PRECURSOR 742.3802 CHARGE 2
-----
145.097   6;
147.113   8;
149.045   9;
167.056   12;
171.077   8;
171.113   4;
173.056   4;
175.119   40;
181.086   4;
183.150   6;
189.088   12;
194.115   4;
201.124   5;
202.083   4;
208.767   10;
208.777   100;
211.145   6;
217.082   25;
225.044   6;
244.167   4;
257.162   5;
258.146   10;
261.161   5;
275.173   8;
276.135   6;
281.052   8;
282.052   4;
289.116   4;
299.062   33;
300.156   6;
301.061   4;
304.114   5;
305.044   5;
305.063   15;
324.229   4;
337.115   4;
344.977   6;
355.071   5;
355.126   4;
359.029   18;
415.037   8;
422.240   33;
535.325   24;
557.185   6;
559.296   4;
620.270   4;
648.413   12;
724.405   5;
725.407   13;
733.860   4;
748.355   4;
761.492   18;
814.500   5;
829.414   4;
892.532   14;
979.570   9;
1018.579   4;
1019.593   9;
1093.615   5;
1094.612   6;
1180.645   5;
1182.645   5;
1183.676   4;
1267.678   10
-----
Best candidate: TDSSNSMLIIFQK
P(correct): 0.99
Elemental formula: C64H106N16O22S
Theoretical neutral mass: 1482.7388 Da
Error: +4.7 ppm
Cleavages seen: 11 of 12
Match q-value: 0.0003
Observed mass: 1482.746 Da
Assignments: 422.24 y3, 217.08 b2, 535.33 y4, 761.49 y6, 892.53 y7, 648.41 y5, 189.09 a2, 1267.68 y11, 258.15 y2-NH3, 979.57 y8, 275.17 y2, 147.11 y1, 1094.61 y9+i, 1180.65 y10, 1093.62 y9, 257.16 y2-H2O, 304.11 b3, 733.86 prec-NH3^2, 289.12 int SSN

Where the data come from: Organism(s): Mus musculus. Sample conditions: material: cerebrospinal fluid. The proteins underwent trypsin digestion. The instrument was Q Exactive HF, and the fragmentation method was HCD.